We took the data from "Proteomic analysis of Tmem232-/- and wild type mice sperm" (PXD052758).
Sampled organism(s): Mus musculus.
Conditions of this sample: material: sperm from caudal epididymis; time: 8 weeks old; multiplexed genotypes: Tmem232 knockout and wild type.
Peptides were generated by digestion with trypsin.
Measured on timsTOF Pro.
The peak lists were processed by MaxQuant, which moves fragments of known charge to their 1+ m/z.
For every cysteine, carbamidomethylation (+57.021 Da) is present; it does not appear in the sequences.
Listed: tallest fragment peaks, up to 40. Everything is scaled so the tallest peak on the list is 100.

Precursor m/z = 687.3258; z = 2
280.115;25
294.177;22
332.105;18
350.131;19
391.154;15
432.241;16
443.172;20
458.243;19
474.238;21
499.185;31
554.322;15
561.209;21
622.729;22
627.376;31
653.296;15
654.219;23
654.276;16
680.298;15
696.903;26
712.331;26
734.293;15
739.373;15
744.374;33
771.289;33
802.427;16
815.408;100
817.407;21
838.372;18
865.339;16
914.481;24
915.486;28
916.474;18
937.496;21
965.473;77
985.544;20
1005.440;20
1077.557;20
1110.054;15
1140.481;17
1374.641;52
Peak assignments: y(2) 294.18 | b(3) 332.11 | y(6) 815.41 | y(7) 914.48
Best hit: SEDQVCTFLFK
Chance of being right: 90%
Precursor error: +2.7 ppm | Bonds covered: 4 of 10 | Protein: RING finger protein 113A (Rnf113a2, Q9D7A3) | Protein positions: 10-20 | Taxon: Mus musculus | Measured neutral mass: 1372.637 Da | Order taken from the database: S1-D3, C6-L9, F10-K11